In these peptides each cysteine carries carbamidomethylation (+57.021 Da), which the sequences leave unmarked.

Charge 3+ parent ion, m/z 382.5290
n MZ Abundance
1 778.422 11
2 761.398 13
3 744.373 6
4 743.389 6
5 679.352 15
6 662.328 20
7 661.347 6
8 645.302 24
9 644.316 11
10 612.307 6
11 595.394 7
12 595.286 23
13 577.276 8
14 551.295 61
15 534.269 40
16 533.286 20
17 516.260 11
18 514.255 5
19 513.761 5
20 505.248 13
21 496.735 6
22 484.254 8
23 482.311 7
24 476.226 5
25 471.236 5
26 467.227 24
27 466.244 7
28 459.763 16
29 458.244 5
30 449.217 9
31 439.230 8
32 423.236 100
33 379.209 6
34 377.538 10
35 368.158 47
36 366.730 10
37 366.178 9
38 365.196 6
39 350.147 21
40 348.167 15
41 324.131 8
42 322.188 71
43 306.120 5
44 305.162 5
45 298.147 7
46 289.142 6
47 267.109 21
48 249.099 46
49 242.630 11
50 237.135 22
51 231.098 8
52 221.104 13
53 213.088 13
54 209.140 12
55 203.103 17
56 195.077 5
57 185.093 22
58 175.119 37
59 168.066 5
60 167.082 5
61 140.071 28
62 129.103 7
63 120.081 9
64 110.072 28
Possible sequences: {"TEHVQQTFR": 0.99}
Mods: none; Monoisotopic mass: 1144.5625 Da; Precursor error: +2.3 ppm; Explained intensity: 74%; Backbone bonds with an ion: 7 of 8; From protein: Heat shock protein beta-7 (HSPB7, Q9UBY9)
Ion assignments:
imm(H)	110.072
imm(F)	120.081
y1	175.119
a2	203.103
internal HV-CO	209.140
b2-H2O	213.088
b2	231.098
internal HV	237.135
internal EH-H2O	249.099
internal EH	267.109
b5-H2O^2	289.142
b5^2	298.147
y2-NH3	305.162
y2	322.188
internal EHV-H2O	348.167
b3-H2O	350.147
internal HVQ	365.196
internal EHV	366.178
b3	368.158
y3	423.236
a4	439.230
b4-H2O	449.217
y7^2	458.244
b4	467.227
y8-H2O^2	513.761
y8-NH3^2	514.255
y4-H2O	533.286
y4-NH3	534.269
y4	551.295
b5-H2O	577.276
b5	595.286
y5-H2O	661.347
y5-NH3	662.328
y5	679.352
y6-NH3	761.398
y6	778.422

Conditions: The sample derives from Homo sapiens. These are HCD spectra.